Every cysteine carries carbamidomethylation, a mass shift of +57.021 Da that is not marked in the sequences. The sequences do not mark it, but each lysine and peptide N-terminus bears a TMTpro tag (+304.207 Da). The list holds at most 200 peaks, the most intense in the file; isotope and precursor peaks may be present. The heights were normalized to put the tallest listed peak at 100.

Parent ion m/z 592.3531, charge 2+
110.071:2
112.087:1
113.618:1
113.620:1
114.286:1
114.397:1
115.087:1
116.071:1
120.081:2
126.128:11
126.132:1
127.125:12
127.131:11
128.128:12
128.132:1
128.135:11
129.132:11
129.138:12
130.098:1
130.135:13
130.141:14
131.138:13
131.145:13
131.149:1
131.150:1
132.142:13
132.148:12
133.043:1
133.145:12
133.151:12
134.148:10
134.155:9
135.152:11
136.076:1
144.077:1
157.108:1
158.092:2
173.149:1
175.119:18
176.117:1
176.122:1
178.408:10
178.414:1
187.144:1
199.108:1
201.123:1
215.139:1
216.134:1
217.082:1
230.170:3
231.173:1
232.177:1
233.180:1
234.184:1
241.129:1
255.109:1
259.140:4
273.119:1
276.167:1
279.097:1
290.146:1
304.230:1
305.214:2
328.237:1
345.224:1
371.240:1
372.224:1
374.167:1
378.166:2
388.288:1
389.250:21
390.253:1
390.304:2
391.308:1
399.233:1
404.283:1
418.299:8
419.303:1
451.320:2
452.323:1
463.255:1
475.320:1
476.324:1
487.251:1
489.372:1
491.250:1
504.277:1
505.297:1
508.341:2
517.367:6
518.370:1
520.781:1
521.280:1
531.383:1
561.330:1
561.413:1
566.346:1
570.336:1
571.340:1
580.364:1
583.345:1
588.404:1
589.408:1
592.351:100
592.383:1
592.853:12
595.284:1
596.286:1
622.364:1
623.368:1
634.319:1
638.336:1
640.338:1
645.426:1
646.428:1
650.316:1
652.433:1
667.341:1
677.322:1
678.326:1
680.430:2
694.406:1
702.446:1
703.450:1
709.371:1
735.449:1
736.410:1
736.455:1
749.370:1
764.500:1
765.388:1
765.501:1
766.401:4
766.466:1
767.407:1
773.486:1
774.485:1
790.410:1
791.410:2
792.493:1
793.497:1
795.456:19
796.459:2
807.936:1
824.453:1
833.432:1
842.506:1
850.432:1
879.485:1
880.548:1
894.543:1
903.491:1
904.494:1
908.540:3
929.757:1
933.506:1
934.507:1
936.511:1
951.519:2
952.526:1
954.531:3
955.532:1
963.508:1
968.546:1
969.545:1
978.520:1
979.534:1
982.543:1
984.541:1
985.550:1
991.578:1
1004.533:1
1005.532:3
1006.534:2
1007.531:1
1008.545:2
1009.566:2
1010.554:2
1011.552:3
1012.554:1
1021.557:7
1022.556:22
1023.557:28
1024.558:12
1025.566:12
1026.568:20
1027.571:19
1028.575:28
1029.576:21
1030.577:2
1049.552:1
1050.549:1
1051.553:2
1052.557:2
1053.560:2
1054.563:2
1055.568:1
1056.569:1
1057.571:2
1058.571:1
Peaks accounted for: 175.119 y1+ +R, 276.167 y2+ +T, 389.250 y3+ +I, 504.277 y4+ +D, 667.341 y5+ +Y, 418.299 b1+ +L, 517.367 b2+ +V, 680.430 b3+ +Y, 795.456 b4+ +D, 908.540 b5+ +I, 157.108 y1-H2O+, 158.092 y1-NH3+, 259.140 y2-NH3+, 371.240 y3-H2O+, 372.224 y3-NH3+, 487.251 y4-NH3+, 650.316 y5-NH3+, 991.578 b6-H2O+, 390.304 a1+, 489.372 a2+, 652.433 a3+, 880.548 a5+, 583.345 parent-H2O++, 592.351 parent++, 378.166 internal-VYD, 491.250 internal-VYDI, 112.087 imm. R-NH3, 136.076 imm. Y, 305.214 tag ion, 126.128 reporter, 126.132 reporter, 127.125 reporter, 127.131 reporter, 128.128 reporter, 128.132 reporter, 128.135 reporter, 129.132 reporter, 129.138 reporter, 130.135 reporter, 130.141 reporter, 131.138 reporter, 131.145 reporter, 131.149 reporter, 131.150 reporter, 132.142 reporter, 132.148 reporter, 133.145 reporter, 133.151 reporter, 134.148 reporter, 134.155 reporter, 135.152 reporter, 176.122 y1+ isotope, 390.253 y3+ isotope, 391.308 a1+ isotope, 419.303 b1+ isotope, 518.370 b2+ isotope, 592.853 parent++ isotope, 796.459 b4+ isotope
Candidates, best first: {"LVYDITR": 0.99}
Elemental formula: C48[13C]7H91N11[15N]2O15 | Calculated mass: 1182.6933 Da | Share of listed intensity explained: 60% | Measured neutral mass: 1182.692 Da

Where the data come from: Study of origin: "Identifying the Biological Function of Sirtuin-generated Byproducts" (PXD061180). The sample under study is from Homo sapiens. Sample details: strain: HCT116; material: cell lysate; extract: soluble fraction after 48-58 °C heat gradient; multiplexed treatments: water control, O-acetyl-ADP-ribose, ADP-ribose, nicotinamide, NAD, AMP (1 mM each). Digestion of the proteins employed trypsin. Acquired on Orbitrap Fusion Lumos with HCD.